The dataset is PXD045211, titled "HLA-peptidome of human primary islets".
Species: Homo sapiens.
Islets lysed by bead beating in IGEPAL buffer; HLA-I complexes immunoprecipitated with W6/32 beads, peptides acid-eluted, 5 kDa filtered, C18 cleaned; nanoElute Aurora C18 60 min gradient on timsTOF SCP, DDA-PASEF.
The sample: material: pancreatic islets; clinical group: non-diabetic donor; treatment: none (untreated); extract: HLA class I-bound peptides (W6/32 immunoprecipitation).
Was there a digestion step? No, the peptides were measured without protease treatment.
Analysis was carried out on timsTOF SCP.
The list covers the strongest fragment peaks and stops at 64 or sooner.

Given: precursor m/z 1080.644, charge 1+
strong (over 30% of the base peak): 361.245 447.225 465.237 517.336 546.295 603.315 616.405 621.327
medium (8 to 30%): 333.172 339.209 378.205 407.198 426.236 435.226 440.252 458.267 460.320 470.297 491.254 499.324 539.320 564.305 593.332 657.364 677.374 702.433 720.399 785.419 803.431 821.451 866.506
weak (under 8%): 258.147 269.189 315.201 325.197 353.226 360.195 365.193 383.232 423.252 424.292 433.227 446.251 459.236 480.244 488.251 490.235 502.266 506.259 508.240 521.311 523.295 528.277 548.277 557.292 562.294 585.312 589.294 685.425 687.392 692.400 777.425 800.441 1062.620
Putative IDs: {"YSITVKELK": 0.99}
Bonds covered: 4 of 8
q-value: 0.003
Organism: Homo sapiens
Peak identities: 517.336 y4, 616.405 y5, 465.237 b4, 564.305 b5, 692.400 b6, 821.451 b7, 499.324 y4-18, 447.225 b4-18, 546.295 b5-18, 803.431 b7-18, 1062.620 precursor-18, 458.267 int TVKE, 470.297 int VKEL